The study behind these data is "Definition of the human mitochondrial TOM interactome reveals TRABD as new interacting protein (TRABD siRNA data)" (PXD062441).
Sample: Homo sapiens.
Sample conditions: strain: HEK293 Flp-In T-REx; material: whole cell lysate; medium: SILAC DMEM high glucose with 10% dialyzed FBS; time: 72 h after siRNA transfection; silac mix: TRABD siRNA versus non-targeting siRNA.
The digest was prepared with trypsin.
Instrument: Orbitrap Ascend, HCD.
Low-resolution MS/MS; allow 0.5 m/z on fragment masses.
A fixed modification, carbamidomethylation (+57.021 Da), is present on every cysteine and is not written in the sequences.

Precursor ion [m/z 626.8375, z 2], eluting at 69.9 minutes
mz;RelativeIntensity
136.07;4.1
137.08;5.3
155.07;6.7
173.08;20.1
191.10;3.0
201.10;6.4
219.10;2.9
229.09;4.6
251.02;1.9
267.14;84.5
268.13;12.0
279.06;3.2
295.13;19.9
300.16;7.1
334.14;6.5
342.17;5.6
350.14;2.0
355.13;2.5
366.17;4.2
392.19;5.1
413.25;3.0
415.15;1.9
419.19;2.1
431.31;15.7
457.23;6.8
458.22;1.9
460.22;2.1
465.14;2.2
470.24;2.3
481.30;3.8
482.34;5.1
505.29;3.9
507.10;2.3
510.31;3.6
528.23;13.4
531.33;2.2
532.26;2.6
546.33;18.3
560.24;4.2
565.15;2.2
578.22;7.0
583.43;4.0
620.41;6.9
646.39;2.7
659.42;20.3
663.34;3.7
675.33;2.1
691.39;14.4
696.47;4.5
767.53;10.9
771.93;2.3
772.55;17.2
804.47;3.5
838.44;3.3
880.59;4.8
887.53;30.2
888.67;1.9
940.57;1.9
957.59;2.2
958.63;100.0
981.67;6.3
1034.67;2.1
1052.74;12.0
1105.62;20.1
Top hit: FFADLLDYIK[Label:13C(6)15N(2)]
Match confidence: 0.99
Modifications: a heavy SILAC label on K10 | Molecular formula: C56[13C]6H89N9[15N]2O16 | Theoretical neutral mass: 1251.6631 Da | Precursor error: -2.1 ppm | Intensity explained: 63% | Bond coverage: 8 of 9 | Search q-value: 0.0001 | Protein: Hypoxanthine-guanine phosphoribosyltransferase (HPRT1, P00492) | Protein positions: 74-83 | Neutral mass: 1251.660 Da
Assigned peaks: y8 at 958.63, a2 at 267.14, y7 at 887.53, y5 at 659.42, y9 at 1105.62, b2 at 295.13, y4 at 546.33, y6 at 772.55, y3 at 431.31, y4-H2O at 528.23, y1 at 155.07, y1-H2O at 137.08, b3 at 366.17, immonium Y at 136.07, b4 at 481.30, b7-H2O at 804.47, y3-H2O at 413.25, y8-H2O at 940.57, y7 M+1 at 888.67